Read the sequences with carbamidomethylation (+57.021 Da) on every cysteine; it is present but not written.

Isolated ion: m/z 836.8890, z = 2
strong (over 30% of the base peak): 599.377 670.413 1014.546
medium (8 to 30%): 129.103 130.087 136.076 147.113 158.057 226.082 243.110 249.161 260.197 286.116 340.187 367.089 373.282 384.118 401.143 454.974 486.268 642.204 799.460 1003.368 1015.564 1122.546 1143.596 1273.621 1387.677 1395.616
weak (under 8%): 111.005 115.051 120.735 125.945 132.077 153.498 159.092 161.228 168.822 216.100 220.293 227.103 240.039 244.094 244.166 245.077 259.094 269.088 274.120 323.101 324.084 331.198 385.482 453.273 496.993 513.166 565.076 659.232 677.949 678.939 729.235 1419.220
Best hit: [Carbamyl]-NQDEESQEAPELLK [near certain]
PTMs: carbamylation on the N-terminus | Calculated mass: 1671.7588 Da | Error: +2.8 ppm | Bonds covered: 11 of 13 | Source protein: ATP-binding cassette sub-family F member 1 (ABCF1, Q8NE71) | Position in protein: 590-603 | Protein's organism: Homo sapiens | Neutral mass: 1671.763 Da | Stretches of unproven order: S6-Q7, P10-E11
Peak annotations:
y5	599.377
y9	1014.546
y6	670.413
y1	147.113
b2	286.116
internal-PEL	340.187
y2	260.197
y7	799.460
b3	401.143
y10	1143.596
y1-H2O	129.103
b8	1003.368
y3	373.282
b3-NH3	384.118
y12	1387.677
b5-NH3	642.204
b1	158.057
y1-NH3	130.087
internal-PE	227.103
b6-NH3	729.235
b4-NH3	513.166
internal-QD	244.094
internal-PELL	453.273
b5	659.232
internal-EE	259.094
b2-NH3	269.088
internal-DE	245.077
internal-SQ	216.100

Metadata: Derived from Homo sapiens. The sample: strain: HEK293T; material: cells; method: Q Exactive, data-dependent MS/MS. Enzymatic digestion was performed using trypsin. Spectra were acquired by HCD fragmentation.